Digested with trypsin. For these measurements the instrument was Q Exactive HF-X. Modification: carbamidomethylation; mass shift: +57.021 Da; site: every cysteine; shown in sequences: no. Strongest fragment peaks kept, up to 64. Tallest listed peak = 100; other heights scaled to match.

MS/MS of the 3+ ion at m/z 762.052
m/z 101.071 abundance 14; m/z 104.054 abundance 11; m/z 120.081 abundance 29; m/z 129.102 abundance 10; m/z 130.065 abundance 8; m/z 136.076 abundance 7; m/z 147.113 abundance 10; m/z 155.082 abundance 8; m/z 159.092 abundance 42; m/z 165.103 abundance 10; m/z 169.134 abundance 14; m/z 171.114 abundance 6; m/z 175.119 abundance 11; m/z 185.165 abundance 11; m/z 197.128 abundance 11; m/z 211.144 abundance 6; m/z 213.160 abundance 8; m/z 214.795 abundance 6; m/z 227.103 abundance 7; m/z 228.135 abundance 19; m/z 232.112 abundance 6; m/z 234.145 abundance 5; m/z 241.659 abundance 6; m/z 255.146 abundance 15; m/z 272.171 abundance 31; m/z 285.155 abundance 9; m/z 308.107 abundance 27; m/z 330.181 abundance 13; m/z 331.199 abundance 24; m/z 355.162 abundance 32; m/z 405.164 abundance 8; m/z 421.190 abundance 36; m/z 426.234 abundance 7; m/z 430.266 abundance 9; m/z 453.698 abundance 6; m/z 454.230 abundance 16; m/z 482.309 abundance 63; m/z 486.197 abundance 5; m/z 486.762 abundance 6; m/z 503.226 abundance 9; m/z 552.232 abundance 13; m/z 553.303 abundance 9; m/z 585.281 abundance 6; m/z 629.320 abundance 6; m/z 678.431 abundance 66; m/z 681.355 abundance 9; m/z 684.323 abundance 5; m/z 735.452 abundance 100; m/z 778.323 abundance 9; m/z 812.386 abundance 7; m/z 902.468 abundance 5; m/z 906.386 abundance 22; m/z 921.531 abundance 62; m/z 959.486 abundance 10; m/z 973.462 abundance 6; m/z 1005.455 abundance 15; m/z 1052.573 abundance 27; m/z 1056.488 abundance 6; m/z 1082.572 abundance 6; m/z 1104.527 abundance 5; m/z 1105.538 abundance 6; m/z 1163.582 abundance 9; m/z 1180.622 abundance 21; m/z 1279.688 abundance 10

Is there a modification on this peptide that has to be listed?
No, nothing to report.

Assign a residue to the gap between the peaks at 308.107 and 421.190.
The distance between the peaks is 113.083, which fits the residue mass of leucine or isoleucine (L/I), 113.084.

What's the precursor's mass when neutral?
2283.134 Da [(m/z − 1.00728) × 3].

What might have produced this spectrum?
FCIMPEQVVQMWGPVPLPR
Match confidence: near certain

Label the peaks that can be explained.
immonium Q at 101.071; immonium M at 104.054; immonium F at 120.081; GP internal at 155.082; immonium W at 159.092; PV-CO internal at 169.134; y1 at 175.119; PV internal at 197.128; PL internal at 211.144; PE internal at 227.103; QV internal at 228.135; y4++ at 241.659; y2-NH3 at 255.146; y2 at 272.171; b2 at 308.107; PEQ internal at 355.162; CIM internal at 405.164; b3 at 421.190; PEQV internal at 454.230; y4 at 482.309; b4 at 552.232; y6 at 678.431; PEQVVQ internal at 681.355; y7 at 735.452; b6 at 778.323; b7 at 906.386; y8 at 921.531; b8 at 1005.455; y9 at 1052.573; b9 at 1104.527; b9 13C at 1105.538; y10 at 1180.622; y11 at 1279.688